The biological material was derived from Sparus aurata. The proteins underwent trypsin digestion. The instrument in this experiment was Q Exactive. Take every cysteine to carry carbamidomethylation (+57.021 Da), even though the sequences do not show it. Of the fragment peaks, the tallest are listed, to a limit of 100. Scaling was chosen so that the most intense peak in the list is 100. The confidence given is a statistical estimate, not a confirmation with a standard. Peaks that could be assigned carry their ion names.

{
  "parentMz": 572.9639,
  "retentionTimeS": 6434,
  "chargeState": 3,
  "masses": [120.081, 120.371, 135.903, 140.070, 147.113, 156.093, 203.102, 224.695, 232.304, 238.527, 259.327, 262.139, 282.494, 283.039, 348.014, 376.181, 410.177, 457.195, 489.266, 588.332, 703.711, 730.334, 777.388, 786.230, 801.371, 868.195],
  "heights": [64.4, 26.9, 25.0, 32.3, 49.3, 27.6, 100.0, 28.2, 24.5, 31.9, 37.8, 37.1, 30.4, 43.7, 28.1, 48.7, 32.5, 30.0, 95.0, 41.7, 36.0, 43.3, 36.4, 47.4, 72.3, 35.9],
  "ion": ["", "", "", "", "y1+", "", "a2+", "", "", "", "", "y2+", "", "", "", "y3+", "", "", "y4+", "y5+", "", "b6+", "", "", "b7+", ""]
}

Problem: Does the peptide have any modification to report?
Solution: No, nothing to report.

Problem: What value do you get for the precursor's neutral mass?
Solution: By the relation M = (m/z − 1.00728) × 3, M is 1715.870 Da.

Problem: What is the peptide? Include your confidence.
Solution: TEDLRDAINTVINDK
Confidence in the match: near certain, 99%